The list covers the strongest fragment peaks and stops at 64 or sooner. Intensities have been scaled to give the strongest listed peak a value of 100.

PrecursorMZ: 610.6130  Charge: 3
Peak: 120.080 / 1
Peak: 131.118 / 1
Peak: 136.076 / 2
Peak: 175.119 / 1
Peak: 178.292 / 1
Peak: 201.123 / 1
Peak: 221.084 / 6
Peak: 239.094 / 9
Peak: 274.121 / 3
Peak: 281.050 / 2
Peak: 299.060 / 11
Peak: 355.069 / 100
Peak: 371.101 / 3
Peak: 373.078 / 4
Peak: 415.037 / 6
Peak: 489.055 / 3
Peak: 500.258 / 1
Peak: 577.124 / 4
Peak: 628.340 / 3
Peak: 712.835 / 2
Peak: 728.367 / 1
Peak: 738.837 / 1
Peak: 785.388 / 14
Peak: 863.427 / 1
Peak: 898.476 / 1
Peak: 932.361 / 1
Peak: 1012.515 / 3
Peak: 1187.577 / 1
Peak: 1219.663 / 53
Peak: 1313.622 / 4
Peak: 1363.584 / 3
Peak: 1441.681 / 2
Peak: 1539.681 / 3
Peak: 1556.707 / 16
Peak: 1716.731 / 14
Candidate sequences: {"IC[+57.0215]DQWDNLGS[+27.9949]LTHSR": "likely, 80%"}
Marked peaks: 175.119 y1, 274.121 b2, 500.258 y4, 712.835 y12-NH3²⁺, 728.367 y6, 785.388 y7, 898.476 y8, 932.361 b7, 1012.515 y9, 1313.622 y11, 1441.681 y12, 1539.681 y13-NH3, 1556.707 y13, 1716.731 y14

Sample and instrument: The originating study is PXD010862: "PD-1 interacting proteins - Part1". The sample under study is from Mus musculus. Sample details: material: CD4+ effector T cells; extract: Strep-Tactin affinity purification of PD-1 complexes. Protein digestion was performed with trypsin. Acquired on Orbitrap Fusion Lumos. Charge deconvolution was applied to those fragments whose charge was readable.